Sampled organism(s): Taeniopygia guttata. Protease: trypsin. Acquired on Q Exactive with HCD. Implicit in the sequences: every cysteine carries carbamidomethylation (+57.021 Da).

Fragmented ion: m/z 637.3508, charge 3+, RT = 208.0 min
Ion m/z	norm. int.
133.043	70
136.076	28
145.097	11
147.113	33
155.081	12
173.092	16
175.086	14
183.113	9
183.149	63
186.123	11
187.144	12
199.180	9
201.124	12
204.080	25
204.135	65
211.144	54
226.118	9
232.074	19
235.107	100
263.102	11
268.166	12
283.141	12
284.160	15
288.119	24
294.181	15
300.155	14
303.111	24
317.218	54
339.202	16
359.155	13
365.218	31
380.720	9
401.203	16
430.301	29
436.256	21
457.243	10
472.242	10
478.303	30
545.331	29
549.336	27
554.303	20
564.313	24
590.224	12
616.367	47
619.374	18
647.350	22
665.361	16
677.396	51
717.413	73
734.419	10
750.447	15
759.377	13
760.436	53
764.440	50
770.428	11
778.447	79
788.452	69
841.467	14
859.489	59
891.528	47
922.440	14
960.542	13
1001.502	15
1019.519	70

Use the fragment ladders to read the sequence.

For precursor m/z 637.3508 and charge 3+: neutral mass 1909.031 Da.

y series, read from the C-terminus, starting from water plus a proton (19.018):
y1 147.113: +128.095 = K
y2 204.135: +57.022 = G
y3 317.218: +113.083 = L/I
y4 430.301: +113.083 = L/I
y5 545.331: +115.030 = D
y6 616.367: +71.036 = A
y7 717.413: +101.046 = T
y8 788.452: +71.039 = A
y9 859.489: +71.037 = A
y10 1019.519: +160.030 = C(+57.02)
MH+ minus the last y ion: 890.52 = residues left unassigned

b series (read from the N-terminus; start 1.007, a proton):
b2 211.144: +210.137 = a gap, perhaps L/I + P
b4 365.218: +154.074 = a gap, perhaps G + P
b5 478.303: +113.085 = L/I
b6 549.336: +71.033 = A
b7 677.396: +128.060 = Q
b8 778.447: +101.051 = T
b9 891.528: +113.081 = L/I

From these steps alone: [210.137][154.074]LAQTLCAATADLLGK. L = Leu or Ile.

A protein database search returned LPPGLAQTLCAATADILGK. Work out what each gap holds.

LP weighs 210.137, for the gap of 210.137.
PG weighs 154.074, for the gap of 154.074.
Total: 1909.034 Da calculated, 1909.031 Da from the precursor.

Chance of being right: 99%
Peak identities: immonium C(cam) (133.04); int(AT-CO) (145.10); y1 (147.11); int(PG) (155.08); int(AT) (173.09); a2 (183.15); y2-H2O (186.12); int(CA-CO) (204.08); y2 (204.14); b2 (211.14); int(CA) (232.07); int(PGL) (268.17); int(TAD) (288.12); int(ADI) (300.16); int(CAA) (303.11); y3 (317.22); int(PGLA) (339.20); int(ATAD) (359.16); b4 (365.22); int(TADI) (401.20); y4 (430.30); int(PPGLA) (436.26); b5 (478.30); y5 (545.33); b6 (549.34); int(PPGLAQ) (564.31); y6 (616.37); b7 (677.40); y7 (717.41); a8 (750.45); b8-H2O (760.44); b8 (778.45); y8 (788.45); y9 (859.49); b9 (891.53); y10-H2O (1001.50); y10 (1019.52)